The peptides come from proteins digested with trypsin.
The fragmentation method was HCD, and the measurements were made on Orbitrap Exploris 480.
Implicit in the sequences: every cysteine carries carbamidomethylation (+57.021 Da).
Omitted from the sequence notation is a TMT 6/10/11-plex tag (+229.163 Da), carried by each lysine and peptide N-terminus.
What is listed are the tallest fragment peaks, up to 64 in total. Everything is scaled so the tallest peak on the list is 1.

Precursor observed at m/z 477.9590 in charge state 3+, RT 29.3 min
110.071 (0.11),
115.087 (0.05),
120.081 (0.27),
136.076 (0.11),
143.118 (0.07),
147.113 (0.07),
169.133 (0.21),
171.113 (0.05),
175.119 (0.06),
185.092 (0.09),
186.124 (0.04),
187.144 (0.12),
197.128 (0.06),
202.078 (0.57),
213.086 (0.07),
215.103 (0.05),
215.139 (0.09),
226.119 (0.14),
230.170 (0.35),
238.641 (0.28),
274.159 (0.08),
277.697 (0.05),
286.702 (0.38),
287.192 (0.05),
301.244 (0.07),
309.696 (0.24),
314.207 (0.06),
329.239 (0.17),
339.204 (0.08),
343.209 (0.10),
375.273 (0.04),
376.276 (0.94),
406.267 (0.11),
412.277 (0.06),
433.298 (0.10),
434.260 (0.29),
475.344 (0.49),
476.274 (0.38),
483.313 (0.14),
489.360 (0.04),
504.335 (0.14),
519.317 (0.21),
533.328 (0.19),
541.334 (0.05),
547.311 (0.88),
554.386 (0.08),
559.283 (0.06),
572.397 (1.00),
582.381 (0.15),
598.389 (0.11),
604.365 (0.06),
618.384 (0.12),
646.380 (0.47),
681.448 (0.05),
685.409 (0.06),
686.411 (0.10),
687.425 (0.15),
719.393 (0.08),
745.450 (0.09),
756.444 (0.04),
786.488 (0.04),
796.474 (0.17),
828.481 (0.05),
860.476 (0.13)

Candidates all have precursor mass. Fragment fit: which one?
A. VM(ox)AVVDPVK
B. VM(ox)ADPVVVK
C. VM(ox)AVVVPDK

(A)
Looking at matched b and y ions, we get 12 for A, 5 for B and 8 for C.

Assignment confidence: confident
Explained peaks: y1+ 376.28, y2+ 475.34, y3+ 572.40, y3++ 286.70, y4+ 687.43, y5+ 786.49, b1+ 329.24, b2+ 476.27, b3+ 547.31, b4+ 646.38, b5+ 745.45, b6+ 860.48, y3-H2O+ 554.39, b2-CH4SO+ 412.28, b3-CH4SO+ 483.31, b4-CH4SO+ 582.38, b5-CH4SO+ 681.45, b6-CH4SO+ 796.47, a1+ 301.24, a3+ 519.32, a4+ 618.38, internal-AV-CO 143.12, internal-PV-CO 169.13, internal-AV 171.11, internal-DP-CO 185.09, internal-PV 197.13, internal-DP 213.09, internal-VD 215.10, whole tag 230.17